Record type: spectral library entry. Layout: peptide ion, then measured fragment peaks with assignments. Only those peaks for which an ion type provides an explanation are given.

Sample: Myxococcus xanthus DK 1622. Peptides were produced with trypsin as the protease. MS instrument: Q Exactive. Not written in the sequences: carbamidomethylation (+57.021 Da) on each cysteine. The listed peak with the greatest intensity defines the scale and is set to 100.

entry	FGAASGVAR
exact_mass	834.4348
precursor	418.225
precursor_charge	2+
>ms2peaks
* 72.08; 3 (V immonium)
* 101.07; 1 (internal-GA-CO)
* 115.09; 5 (internal-AA-CO)
* 120.08; 100 (F immonium)
* 129.07; 2 (internal-GA)
* 143.08; 4 (internal-AA)
* 158.09; 1 (y1-NH3+)
* 159.08; 2 (internal-AS)
* 175.12; 8 (y1+)
* 177.10; 14 (a2+)
* 200.10; 2 (internal-GAA)
* 205.10; 47 (b2+)
* 229.13; 4 (y2-NH3+)
* 246.16; 3 (y2+)
* 271.66; 1 (y6-H2O++)
* 276.13; 17 (b3+)
* 402.25; 10 (y4+)
* 489.28; 26 (y5+)
* 560.32; 21 (y6+)
* 631.35; 16 (y7+)
* 670.36; 1 (y8-H2O+)
* 688.37; 30 (y8+)
Conf.: 0.99